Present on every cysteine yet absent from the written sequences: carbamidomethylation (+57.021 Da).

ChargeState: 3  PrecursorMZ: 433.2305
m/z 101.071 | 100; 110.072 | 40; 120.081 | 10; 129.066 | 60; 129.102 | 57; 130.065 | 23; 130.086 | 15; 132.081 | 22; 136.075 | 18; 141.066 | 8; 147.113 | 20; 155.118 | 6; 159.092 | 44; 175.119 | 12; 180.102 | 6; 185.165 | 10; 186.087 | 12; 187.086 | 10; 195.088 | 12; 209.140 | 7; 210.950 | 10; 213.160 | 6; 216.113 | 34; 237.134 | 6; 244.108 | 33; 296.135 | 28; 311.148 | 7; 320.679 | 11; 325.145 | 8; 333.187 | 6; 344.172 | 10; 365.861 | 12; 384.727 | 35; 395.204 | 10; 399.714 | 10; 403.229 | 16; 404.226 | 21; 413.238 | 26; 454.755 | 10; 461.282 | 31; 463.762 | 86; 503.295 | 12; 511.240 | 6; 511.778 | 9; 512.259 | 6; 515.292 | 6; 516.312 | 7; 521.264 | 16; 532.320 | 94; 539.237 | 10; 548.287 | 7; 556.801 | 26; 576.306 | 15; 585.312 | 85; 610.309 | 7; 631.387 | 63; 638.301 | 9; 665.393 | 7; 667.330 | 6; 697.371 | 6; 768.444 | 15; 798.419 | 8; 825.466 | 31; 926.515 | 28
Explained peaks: 101.071 = a_2, 110.072 = H immonium, 129.066 = b_2, 129.102 = y_1-H2O, 130.086 = y_1-NH3, 147.113 = y_1, 159.092 = W immonium, 186.087 = b_3, 195.088 = internal GH, 209.140 = internal HV-CO, 216.113 = internal GW-CO, 237.134 = internal HV, 244.108 = internal GW, 296.135 = internal TGH, 325.145 = b_7-H2O++, 384.727 = y_7++, 395.204 = internal TGHV, 413.238 = y_8++, 454.755 = y_9-H2O++, 461.282 = y_4, 463.762 = y_9++, 515.292 = y_5-NH3, 532.320 = y_5, 548.287 = y_10-NH3++, 556.801 = y_10++, 576.306 = y_11-H2O++, 585.312 = y_11++, 631.387 = y_6, 768.444 = y_7, 825.466 = y_8, 926.515 = y_9
Top candidate: GAGWTGHVAGTRK
Confidence: 99%
Other contenders: -
Modifications: none
Chemical formula: C56H88N20O16
Mass error: +0.7 ppm
Explained intensity: 75%
Backbone bonds with an ion: 9 of 12
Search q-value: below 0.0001
From protein: Nicotinate-nucleotide pyrophosphorylase [carboxylating] (QPRT, Q15274)
Protein positions: 127-139
Protein's organism: Homo sapiens
Order taken from the database: G1-A2, G10-R12

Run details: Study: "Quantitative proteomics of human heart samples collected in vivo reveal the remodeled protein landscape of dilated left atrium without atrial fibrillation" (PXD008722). The biological material was derived from Homo sapiens. Proteins were subjected to digestion with trypsin. MS instrument: Q Exactive | fragmentation: HCD.